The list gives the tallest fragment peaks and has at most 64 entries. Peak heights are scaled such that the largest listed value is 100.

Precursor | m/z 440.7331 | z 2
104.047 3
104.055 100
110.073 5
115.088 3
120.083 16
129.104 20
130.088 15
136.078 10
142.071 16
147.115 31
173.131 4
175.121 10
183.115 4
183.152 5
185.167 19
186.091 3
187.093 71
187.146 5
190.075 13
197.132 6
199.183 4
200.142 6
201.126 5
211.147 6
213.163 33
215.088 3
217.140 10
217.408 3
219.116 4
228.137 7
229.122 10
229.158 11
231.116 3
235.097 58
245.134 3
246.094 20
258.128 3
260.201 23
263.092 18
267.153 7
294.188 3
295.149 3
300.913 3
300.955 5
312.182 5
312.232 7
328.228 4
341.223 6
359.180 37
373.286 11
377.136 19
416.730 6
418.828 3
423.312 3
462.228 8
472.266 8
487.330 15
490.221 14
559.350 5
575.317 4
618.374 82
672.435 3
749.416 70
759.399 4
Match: MMMNLLK
Est. probability: 0.99
Modifications: none
Elemental formula: C37H69N9O9S3
Error: +15.4 ppm
Intensity explained: 61%
Cleavages seen: 6 of 6
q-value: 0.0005
Protein: Ribonuclease J (rnjB, A0A1D2KR52)
Species: Brochothrix thermosphacta
Measured neutral mass: 879.452 Da
Order taken from the database: none
Interpreted peaks: {"104.055": "imm. M", "129.104": "y1-H2O", "130.088": "y1-NH3", "147.115": "y1", "200.142": "NL-CO internal", "228.137": "NL internal", "235.097": "a2", "246.094": "MN internal", "260.201": "y2", "263.092": "b2", "341.223": "NLL internal", "359.180": "MNL internal", "373.286": "y3", "377.136": "MMN internal", "472.266": "MNLL internal", "487.330": "y4", "490.221": "MMNL internal", "618.374": "y5", "749.416": "y6"}

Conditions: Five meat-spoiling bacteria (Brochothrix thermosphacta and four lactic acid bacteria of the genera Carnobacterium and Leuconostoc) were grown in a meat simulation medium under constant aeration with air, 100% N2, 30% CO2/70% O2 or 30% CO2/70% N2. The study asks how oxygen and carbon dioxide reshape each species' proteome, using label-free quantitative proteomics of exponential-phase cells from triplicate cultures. The digest was prepared with trypsin. Instrument: Q Exactive HF-X, HCD.